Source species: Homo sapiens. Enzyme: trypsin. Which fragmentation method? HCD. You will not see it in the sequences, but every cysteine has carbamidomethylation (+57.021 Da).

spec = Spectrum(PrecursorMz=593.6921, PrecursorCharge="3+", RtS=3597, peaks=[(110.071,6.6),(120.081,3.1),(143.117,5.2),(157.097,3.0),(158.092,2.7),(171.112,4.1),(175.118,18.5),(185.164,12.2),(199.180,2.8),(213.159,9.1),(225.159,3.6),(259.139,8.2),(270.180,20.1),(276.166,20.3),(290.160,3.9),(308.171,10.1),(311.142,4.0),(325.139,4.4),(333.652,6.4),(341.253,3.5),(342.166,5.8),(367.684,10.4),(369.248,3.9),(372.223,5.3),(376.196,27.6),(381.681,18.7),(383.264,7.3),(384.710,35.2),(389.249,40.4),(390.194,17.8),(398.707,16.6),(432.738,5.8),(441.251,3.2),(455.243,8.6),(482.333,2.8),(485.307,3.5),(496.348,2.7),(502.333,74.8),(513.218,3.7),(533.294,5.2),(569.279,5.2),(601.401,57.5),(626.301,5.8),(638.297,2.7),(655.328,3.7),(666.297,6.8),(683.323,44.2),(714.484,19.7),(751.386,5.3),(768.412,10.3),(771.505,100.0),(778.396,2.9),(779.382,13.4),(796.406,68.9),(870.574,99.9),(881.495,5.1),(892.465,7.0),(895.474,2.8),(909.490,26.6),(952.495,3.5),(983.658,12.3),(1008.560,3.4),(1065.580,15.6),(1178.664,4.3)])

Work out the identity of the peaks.
- 175.118: y(1)
- 276.166: y(2)
- 389.249: y(3)
- 502.333: y(4)
- 601.401: y(5)
- 714.484: y(6)
- 771.505: y(7)
- 870.574: y(8)
- 983.658: y(9)
- 171.112: b(2)
- 308.171: b(3)
- 455.243: b(4)
- 569.279: b(5)
- 683.323: b(6)
- 342.166: b(6) 2+
- 796.406: b(7)
- 398.707: b(7) 2+
- 909.490: b(8)
- 1008.560: b(9)
- 1065.580: b(10)
- 533.294: b(10) 2+
- 1178.664: b(11)
- 158.092: y(1)-NH3
- 259.139: y(2)-NH3
- 372.223: y(3)-NH3
- 485.307: y(4)-NH3
- 290.160: b(3)-H2O
- 666.297: b(6)-NH3
- 333.652: b(6)-NH3 2+
- 778.396: b(7)-H2O
- 779.382: b(7)-NH3
- 390.194: b(7)-NH3 2+
- 892.465: b(8)-NH3
- 143.117: a(2)
- 655.328: a(6)
- 768.412: a(7)
- 881.495: a(8)
- 157.097: int VG
- 185.164: int IV-CO
- 213.159: int IV
- 270.180: int IVG
- 369.248: int VGLV
- 383.264: int LIVG
- 513.218: int HFNN
- 110.071: imm(H)
- 120.081: imm(F)

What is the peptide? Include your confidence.
GLHFNNLIVGLVLLTR
Match confidence: 0.99
Not ruled out: -

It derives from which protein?
Ubiquitin carboxyl-terminal hydrolase 32 (USP32, Q8NFA0), residues 74 to 89.

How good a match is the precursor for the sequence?
m/z (calc) = 593.6928; error = -1.2 ppm.